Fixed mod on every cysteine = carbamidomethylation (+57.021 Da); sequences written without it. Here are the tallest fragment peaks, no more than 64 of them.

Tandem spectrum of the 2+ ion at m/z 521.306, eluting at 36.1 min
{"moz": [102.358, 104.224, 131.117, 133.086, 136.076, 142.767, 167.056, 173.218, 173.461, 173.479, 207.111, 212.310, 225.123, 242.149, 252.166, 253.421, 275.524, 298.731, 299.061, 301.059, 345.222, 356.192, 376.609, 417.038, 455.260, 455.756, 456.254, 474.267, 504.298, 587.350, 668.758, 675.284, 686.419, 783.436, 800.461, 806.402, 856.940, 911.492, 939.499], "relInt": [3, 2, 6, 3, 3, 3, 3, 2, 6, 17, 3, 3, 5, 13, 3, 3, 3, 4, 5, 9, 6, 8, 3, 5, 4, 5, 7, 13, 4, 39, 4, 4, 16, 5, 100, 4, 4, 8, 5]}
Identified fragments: 345.222 -> y3+ +LGR, 474.267 -> y4+ +E, 587.350 -> y5+ +I, 686.419 -> y6+ +V, 800.461 -> y7+ +N, 242.149 -> b2+ +LQ, 356.192 -> b3+ +N, 455.260 -> b4+ +V, 456.254 -> y4-H2O+, 783.436 -> y7-NH3+, 911.492 -> y8-NH3+, 455.756 -> y8-H2O++, 225.123 -> b2-NH3+
Best candidate: LQNVIELGR
Est. probability: 99%
Other candidates: none found
Modified residues: none; Calculated monoisotopic mass: 1040.5978 Da; Intensity explained: 67%; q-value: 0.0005; Protein: Isoleucine--tRNA ligase, cytoplasmic (irs1, B6K4I4); Neutral mass: 1040.597 Da

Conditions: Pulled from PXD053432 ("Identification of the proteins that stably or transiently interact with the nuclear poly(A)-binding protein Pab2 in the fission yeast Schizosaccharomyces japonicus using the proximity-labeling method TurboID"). The sample was obtained from Schizosaccharomyces japonicus. The study asks which proteins stably or transiently associate with the nuclear poly(A)-binding protein Pab2 in fission yeast Schizosaccharomyces japonicus, as part of work on Pab2's role in centromeric heterochromatin. Biotinylated proteins from a strain expressing Pab2-TurboID were compared with those from the untagged parental strain. Conditions of this sample: material: vegetative cells; genotype: parental strain (untagged); treatment: no bait (parental control); extract: streptavidin enrichment of biotinylated proteins. Digestion: trypsin. Peptides were fragmented with HCD and the spectra were recorded on Orbitrap Fusion.